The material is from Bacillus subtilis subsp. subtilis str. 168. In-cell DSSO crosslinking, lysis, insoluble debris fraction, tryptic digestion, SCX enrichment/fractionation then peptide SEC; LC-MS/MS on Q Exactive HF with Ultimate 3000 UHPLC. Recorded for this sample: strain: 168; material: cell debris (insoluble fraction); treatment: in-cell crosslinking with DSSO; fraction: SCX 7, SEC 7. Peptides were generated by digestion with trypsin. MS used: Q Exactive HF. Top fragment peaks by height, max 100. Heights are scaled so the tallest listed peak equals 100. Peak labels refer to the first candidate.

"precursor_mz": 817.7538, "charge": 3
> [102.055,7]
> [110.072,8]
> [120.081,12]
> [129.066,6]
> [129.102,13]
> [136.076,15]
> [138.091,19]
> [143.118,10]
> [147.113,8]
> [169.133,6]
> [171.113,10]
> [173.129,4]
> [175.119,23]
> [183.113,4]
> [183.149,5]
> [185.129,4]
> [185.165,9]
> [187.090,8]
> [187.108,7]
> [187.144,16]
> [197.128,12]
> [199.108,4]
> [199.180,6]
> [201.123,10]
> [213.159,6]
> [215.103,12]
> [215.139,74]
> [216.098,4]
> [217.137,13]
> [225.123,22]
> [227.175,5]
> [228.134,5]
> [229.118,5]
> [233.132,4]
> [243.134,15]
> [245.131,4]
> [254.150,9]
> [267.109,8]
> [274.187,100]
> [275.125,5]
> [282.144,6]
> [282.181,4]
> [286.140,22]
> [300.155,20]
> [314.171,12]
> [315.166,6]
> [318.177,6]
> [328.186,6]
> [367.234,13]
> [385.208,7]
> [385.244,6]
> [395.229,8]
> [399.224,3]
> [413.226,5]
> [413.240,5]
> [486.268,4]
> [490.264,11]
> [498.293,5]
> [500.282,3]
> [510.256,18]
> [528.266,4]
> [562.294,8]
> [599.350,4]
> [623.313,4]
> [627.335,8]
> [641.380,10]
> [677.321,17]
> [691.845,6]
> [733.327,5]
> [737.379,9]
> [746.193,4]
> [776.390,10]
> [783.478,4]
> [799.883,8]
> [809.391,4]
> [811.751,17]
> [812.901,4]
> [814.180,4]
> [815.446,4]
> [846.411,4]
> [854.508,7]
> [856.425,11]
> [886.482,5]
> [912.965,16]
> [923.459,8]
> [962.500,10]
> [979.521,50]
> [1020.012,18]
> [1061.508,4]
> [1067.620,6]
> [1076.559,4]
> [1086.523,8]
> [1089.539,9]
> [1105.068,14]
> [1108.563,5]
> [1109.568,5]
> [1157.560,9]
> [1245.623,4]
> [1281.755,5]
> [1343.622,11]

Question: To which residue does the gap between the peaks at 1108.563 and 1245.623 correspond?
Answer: That is a gap of 137.060, so it matches histidine (H) (residue mass 137.059).

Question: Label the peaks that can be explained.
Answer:
ion	m/z
y2	274.187
a2	215.139
y9	979.521
y1	175.119
internal-GLD	286.140
b2-H2O	225.123
b3	300.155
b5-H2O	510.256
y18++	1020.012
p-H2O+++	811.751
y16++	912.965
b2	243.134
y20++	1105.068
internal-DV	215.103
y9++	490.264
y15++	856.425
y17++	962.500
internal-LG	171.113
internal-LG-CO	143.118
b14-H2O++	776.390
internal-LD-CO	201.123
b20++	1089.539
internal-VI-CO	185.165
internal-HE	267.109
imm. H	110.072
y14++	799.883
b6	627.335
b4-H2O	395.229
internal-GLDV	385.208
a1	102.055
internal-DV-CO	187.108
internal-LDV	328.186
internal-II-CO	199.180
b3-H2O	282.144
a4	385.244
y12++	691.845
internal-VI	213.159
b4	413.240
y10 isotope	1109.568
y10	1108.563
internal-HH	275.125
internal-II	227.175
internal-LD	229.118
y7++	413.226
y4	486.268
y11++	623.313
y11	1245.623
y5	599.350
y19++	1076.559
b5	528.266
internal-LGLD	399.224

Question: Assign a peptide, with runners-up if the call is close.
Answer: ELGLDVIITDHHEPGPELPDVR, probability 99%